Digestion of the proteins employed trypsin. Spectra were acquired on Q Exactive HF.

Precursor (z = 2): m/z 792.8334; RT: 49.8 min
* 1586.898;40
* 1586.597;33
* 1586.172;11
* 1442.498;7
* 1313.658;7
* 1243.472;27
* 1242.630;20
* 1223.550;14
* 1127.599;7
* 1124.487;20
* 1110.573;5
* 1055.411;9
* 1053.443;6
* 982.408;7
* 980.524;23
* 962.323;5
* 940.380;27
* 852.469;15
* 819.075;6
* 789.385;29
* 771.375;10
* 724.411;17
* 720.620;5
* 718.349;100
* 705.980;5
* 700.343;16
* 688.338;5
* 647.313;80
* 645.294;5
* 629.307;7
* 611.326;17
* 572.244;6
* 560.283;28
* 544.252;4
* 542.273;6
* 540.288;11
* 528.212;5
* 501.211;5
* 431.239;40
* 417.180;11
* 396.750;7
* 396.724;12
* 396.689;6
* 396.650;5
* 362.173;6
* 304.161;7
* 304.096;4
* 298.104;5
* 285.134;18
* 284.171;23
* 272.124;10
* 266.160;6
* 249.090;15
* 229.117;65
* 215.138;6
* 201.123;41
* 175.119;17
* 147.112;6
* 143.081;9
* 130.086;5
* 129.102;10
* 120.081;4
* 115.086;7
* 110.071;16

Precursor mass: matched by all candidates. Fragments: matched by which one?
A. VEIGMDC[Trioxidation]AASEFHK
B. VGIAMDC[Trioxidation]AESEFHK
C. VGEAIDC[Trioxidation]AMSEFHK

The answer is VEIGMDC[Trioxidation]AASEFHK, option A. In terms of matched b and y ions, the counts are 13 for A, 5 for B and 5 for C.

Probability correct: 90%
Fragment annotation: y_1 147.112, y_2 284.171, y_3 431.239, y_4 560.283, y_5 647.313, y_6 718.349, y_7 789.385, y_8 940.380, y_9 1055.411, y_9(2+) 528.212, y_11 1243.472, b_2 229.117, b_6 645.294, y_1-H2O 129.102, y_1-NH3 130.086, y_2-H2O 266.160, y_4-H2O 542.273, y_5-H2O 629.307, y_6-H2O 700.343, y_7-H2O 771.375, a_2 201.123, internal AA-CO 115.086, internal AA 143.081, internal FH 285.134, internal GMD 304.096, internal IGMD 417.180, internal SEFH 501.211, H immonium 110.071, F immonium 120.081